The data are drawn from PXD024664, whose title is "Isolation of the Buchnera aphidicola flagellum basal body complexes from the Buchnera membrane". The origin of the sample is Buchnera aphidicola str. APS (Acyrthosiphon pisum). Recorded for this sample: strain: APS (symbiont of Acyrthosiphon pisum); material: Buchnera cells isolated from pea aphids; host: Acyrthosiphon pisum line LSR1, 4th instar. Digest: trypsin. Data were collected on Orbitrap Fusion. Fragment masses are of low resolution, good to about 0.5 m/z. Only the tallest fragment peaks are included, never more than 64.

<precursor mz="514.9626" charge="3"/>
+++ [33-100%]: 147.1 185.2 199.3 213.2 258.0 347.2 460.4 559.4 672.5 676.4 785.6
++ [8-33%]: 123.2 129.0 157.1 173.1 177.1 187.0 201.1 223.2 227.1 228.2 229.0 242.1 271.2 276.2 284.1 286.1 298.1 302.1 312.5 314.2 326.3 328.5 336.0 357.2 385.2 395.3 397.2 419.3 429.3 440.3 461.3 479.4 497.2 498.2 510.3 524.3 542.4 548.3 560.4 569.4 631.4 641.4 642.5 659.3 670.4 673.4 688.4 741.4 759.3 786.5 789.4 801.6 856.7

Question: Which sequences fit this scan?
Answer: LIVDSLILQEANSK
ID confidence: near certain, 99%

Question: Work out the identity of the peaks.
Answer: 199.3 = a2, 147.1 = y1, 676.4 = y6, 227.1 = b2, 789.4 = y7, 659.3 = y6-NH3 or y12++, 548.3 = y5, 419.3 = y4, 326.3 = b3, 510.3 = b5-H2O, 395.3 = y7++, 641.4 = b6

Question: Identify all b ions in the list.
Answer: b2, b3 and b6.

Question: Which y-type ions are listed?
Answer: y1, y4, y5, y6 and y7.